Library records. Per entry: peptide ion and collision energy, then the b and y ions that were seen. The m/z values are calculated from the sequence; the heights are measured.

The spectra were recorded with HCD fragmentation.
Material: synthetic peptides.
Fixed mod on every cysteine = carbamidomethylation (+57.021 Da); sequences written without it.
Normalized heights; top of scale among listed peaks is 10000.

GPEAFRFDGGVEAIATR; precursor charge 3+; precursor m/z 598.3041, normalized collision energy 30
155.0815 <5000>(b2)  175.1190 <1600>(y1)  230.6475 <800>(y4^2+)  266.1661 <200>(y5^2+)  276.1666 <1500>(y2)
284.1241 <3000>(b3)  329.6690 <200>(b6^2+)  330.6874 <200>(y6^2+)  347.2037 <6899>(y3)  355.1612 <1000>(b4)
380.2216 <200>(y7^2+)  460.2878 <5698>(y4)  460.7167 <400>(b8^2+)  489.2274 <400>(b9^2+)  502.2296 <100>(b5)
517.7382 <900>(b10^2+)  531.3250 <8999>(y5)  567.2723 <1000>(b11^2+)  568.2908 <100>(y11^2+)  631.7936 <1200>(b12^2+)
646.3413 <1700>(y12^2+)  658.3307 <600>(b6)  660.3675 <9502>(y6)  667.3122 <400>(b13^2+)  719.8755 <6001>(y13^2+)
755.3940 <9800>(y14^2+)  759.4359 <500>(y7)  805.3992 <300>(b7)  816.4574 <400>(y8)  819.9153 <10000>(y15^2+)
868.4418 <100>(y16^2+)  873.4789 <1300>(y9)  920.4261 <700>(b8)  977.4476 <500>(b9)  988.5058 <300>(y10)
1034.4690 <3201>(b10)  1133.5375 <1600>(b11)  1135.5742 <300>(y11)  1262.5801 <400>(b12)  1333.6172 <400>(b13)

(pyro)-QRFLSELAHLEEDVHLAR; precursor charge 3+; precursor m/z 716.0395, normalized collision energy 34
175.1190 <1400>(y1)  246.1561 <700>(y2)  248.6532 <300>(y4^2+)  268.1404 <800>(b2)  298.1874 <200>(y5^2+)
359.2401 <900>(y3)  372.6874 <100>(b6^2+)  415.2088 <100>(b3)  420.2221 <100>(y7^2+)  429.2294 <300>(b7^2+)
464.7480 <100>(b8^2+)  484.7434 <100>(y8^2+)  496.2990 <1500>(y4)  528.2929 <400>(b4)  533.2775 <5801>(b9^2+)
541.2855 <500>(y9^2+)  589.8195 <1400>(b10^2+)  595.3674 <3101>(y5)  609.8149 <2900>(y10^2+)  615.3250 <300>(b5)
645.3335 <600>(y11^2+)  654.3408 <1801>(b11^2+)  701.8755 <400>(y12^2+)  710.3944 <2800>(y6)  718.8621 <700>(b12^2+)
744.3675 <3401>(b6)  766.3968 <200>(y13^2+)  776.3755 <2200>(b13^2+)  809.9128 <500>(y14^2+)  825.9097 <400>(b14^2+)
839.4370 <2900>(y7)  857.4516 <2600>(b7)  866.4548 <100>(y15^2+)  894.4392 <500>(b15^2+)  928.4887 <10000>(b8)
939.9891 <400>(y16^2+)  950.9813 <100>(b16^2+)  968.4796 <6899>(y8)  986.4998 <200>(b17^2+)  1065.5476 <1100>(b9)
1081.5636 <5098>(y9)  1218.6226 <800>(y10)  1289.6597 <200>(y11)  1551.7438 <200>(b13)  1650.8123 <100>(b14)

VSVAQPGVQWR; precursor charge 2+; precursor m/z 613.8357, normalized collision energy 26
175.1190 <100>(y1)  187.1077 <700>(b2)  286.1761 <600>(b3)  357.2133 <1100>(b4)  361.1983 <200>(y2)
371.7034 <400>(y6^2+)  435.7327 <300>(y7^2+)  485.2718 <1000>(b5)  489.2568 <500>(y3)  520.7855 <200>(y9^2+)
564.3015 <100>(y10^2+)  645.3467 <300>(y5)  742.3995 <10000>(y6)  870.4581 <1600>(y7)  941.4952 <1700>(y8)
1040.5636 <300>(y9)  1127.5956 <100>(y10)

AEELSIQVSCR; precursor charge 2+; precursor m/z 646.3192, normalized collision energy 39
175.1190 <2000>(y1)  201.0870 <10000>(b2)  330.1296 <3301>(b3)  335.1496 <800>(y2)  422.1816 <3000>(y3)
521.2501 <2700>(y4)  649.3086 <5098>(y5)  762.3927 <3601>(y6)  849.4247 <8398>(y7)  962.5088 <2700>(y8)
1091.5514 <2200>(y9)

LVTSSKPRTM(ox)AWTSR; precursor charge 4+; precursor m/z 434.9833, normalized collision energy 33
175.1190 <1200>(y1)  213.1598 <1200>(b2)  262.1510 <700>(y2)  363.1987 <2700>(y3)  417.2205 <100>(y10^3+)
446.2312 <400>(y11^3+)  475.2419 <2200>(y12^3+)  508.9244 <3899>(y13^3+)  541.9472 <600>(y14^3+)  549.2780 <800>(y4)
559.3054 <200>(b10^2+)  561.2797 <10000>(y9^2+)  620.3151 <500>(y5)  625.3271 <1700>(y10^2+)  668.8431 <4600>(y11^2+)
712.3592 <4600>(y12^2+)  762.8830 <1600>(y13^2+)

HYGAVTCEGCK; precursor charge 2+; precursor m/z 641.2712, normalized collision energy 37
147.1128 <1600>(y1)  301.1295 <10000>(b2)  307.1435 <2800>(y2)  358.1510 <900>(b3)  364.1649 <4700>(y3)
429.1881 <1899>(b4)  493.2075 <2500>(y4)  528.2565 <1400>(b5)  629.3042 <500>(b6)  653.2382 <3401>(y5)
754.2858 <5200>(y6)  789.3348 <400>(b7)  853.3542 <1600>(y7)  918.3774 <500>(b8)  924.3914 <1000>(y8)
975.3989 <700>(b9)  981.4128 <7002>(y9)  1144.4762 <3701>(y10)